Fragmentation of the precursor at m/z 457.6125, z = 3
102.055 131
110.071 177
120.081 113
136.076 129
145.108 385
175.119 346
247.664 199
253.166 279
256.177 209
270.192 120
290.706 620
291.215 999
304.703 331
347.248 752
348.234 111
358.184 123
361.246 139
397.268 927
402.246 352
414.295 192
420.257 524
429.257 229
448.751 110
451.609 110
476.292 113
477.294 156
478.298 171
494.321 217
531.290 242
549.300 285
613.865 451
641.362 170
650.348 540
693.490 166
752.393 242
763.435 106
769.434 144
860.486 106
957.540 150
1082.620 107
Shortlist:
1. (itraq4)-IRPPLTEEK(itraq4) (99%)
PTMs: an iTRAQ 4-plex tag on the N-terminus and an iTRAQ 4-plex tag on K9 | Monoisotopic mass: 1369.8173 Da | Intensity explained: 57% | Bond coverage: 7 of 8 | Protein's organism: Mus musculus | Neutral mass: 1369.816 Da | Order not fixed by the main ion series: I1-R2
Marked peaks: 102.055 -> immonium E; 145.108 -> tag ion; 247.664 -> b3-NH3++; 256.177 -> b3++; 291.215 -> y1+; 304.703 -> b4++; 361.246 -> b5++; 397.268 -> b2-NH3+; 402.246 -> y2-H2O+; 414.295 -> b2+; 420.257 -> y2+; 451.609 -> prec-H2O+++; 476.292 -> b7++; 494.321 -> b3-NH3+; 531.290 -> y3-H2O+; 549.300 -> y3+; 650.348 -> y4+; 763.435 -> y5+; 860.486 -> y6+; 957.540 -> y7+

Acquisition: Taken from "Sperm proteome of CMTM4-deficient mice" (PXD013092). The biological source of the sample is Mus musculus. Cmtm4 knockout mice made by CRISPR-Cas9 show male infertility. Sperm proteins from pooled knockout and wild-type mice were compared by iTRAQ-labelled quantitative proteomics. Sample details: material: sperm; itraq mix: Cmtm4 knockout and wild type. Digestion enzyme: trypsin. The instrument was Q Exactive.